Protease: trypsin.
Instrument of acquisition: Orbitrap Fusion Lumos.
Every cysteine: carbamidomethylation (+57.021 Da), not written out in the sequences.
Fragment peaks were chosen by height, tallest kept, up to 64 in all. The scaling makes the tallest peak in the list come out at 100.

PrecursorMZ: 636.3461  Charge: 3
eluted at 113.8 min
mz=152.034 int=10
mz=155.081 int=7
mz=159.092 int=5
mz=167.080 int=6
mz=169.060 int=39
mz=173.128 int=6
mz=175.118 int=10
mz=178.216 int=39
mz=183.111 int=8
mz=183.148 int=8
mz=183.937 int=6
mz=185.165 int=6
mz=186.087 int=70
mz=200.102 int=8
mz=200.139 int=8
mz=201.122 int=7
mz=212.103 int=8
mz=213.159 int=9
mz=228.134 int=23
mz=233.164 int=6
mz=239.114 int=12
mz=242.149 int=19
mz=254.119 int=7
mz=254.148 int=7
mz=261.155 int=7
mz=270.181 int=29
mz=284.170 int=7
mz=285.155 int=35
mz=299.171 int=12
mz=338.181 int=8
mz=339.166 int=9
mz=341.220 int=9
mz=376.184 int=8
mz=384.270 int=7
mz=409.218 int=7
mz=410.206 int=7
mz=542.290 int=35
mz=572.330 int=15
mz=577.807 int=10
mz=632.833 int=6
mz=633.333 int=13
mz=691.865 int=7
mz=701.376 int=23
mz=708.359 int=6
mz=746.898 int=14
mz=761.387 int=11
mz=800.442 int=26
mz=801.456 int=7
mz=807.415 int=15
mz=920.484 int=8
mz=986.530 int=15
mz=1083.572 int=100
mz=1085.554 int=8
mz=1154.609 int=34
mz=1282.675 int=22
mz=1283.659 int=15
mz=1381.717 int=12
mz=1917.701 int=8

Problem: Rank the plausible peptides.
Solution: GQVLQVQAPWVEHFIR
Confidence in the match: confident, 99%
Runners-up: none found

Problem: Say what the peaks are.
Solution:
imm(W) 159.092
b2-NH3 169.060
y1 175.118
internal-VL-CO 185.165
b2 186.087
internal-QA 200.102
internal-QV-CO 200.139
internal-VL 213.159
internal-QV 228.134
internal-LQ 242.149
b3 285.155
internal-VQA 299.171
internal-QVL 341.220
y8++ 542.290
y4 572.330
y9++ 577.807
y10-H2O++ 632.833
y5 701.376
y6 800.442
y7 986.530
y8 1083.572
y9 1154.609
y10 1282.675

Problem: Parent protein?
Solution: D-aspartate oxidase (DDO, Q99489), residues 201 to 216.